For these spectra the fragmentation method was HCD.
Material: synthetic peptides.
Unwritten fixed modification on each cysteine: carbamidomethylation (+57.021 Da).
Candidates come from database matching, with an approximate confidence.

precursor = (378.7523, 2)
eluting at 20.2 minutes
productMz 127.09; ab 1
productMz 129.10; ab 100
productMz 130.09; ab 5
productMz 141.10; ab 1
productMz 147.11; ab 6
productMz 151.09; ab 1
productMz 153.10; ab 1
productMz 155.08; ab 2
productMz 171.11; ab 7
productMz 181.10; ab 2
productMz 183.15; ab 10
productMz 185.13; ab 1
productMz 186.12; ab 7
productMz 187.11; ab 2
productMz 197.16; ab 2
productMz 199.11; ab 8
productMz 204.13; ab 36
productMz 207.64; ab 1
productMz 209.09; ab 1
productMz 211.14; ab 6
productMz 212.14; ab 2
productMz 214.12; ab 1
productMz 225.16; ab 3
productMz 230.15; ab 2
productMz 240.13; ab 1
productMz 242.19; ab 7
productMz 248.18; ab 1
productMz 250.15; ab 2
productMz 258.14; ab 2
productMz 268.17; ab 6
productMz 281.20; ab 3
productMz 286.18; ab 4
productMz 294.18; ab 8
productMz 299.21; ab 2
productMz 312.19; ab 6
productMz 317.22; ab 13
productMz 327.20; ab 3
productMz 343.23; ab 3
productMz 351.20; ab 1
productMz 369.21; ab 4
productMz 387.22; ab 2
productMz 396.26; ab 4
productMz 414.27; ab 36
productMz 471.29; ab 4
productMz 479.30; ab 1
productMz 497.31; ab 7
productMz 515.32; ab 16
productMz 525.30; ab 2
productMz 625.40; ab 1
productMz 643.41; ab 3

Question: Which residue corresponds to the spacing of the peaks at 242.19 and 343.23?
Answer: A residue mass of 101.05, that of threonine (T), matches the observed gap of 101.04.

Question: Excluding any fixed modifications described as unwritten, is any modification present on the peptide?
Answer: None.

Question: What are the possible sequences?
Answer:
#1 LKTPLGK 0.99

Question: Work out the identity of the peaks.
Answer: 129.10: y1-H2O; 130.09: y1-NH3; 147.11: y1; 186.12: y2-H2O; 187.11: y2-NH3; 204.13: y2; 207.64: y4 2+; 225.16: b2-NH3; 242.19: b2; 268.17: int(PLG); 294.18: int(TPL-H2O); 299.21: y3-H2O; 312.19: int(TPL); 317.22: y3; 327.20: int(KTP); 343.23: b3; 369.21: int(TPLG); 396.26: y4-H2O; 414.27: y4; 497.31: y5-H2O; 515.32: y5; 625.40: y6-H2O; 643.41: y6

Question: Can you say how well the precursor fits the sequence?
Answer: theoretical_mz=378.7525; error=-0.6 ppm.

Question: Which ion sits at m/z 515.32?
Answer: The m/z 515.32 peak is y5, meaning the last 5 residues (TPLGK), charge 1+.

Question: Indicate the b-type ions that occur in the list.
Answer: b2 and b3.

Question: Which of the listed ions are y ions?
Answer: y1, y2, y3, y4, y5 and y6.